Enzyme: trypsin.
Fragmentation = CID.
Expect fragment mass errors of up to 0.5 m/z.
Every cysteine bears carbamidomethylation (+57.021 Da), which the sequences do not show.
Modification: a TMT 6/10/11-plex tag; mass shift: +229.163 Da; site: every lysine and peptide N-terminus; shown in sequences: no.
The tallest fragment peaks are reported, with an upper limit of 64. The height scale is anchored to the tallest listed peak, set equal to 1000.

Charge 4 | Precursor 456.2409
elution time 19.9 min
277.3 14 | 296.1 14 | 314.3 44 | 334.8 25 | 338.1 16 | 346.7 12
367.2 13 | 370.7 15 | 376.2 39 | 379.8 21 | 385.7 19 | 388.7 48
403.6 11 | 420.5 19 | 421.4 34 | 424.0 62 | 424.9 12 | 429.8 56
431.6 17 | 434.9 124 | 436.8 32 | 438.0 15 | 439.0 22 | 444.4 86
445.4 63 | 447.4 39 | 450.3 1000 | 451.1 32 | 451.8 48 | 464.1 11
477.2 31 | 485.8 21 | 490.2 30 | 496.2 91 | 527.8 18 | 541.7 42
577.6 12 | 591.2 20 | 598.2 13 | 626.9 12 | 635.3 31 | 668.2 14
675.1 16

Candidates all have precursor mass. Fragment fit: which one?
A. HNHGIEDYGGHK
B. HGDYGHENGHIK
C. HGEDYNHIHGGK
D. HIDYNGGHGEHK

(C)
Number of matched b and y ions: 9 for A, 7 for B, 20 for C and 7 for D.

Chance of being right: 99%
Assigned peaks: 376.2 y1; 490.2 y3; 496.2 y7++; 541.7 b7++; 635.3 y9++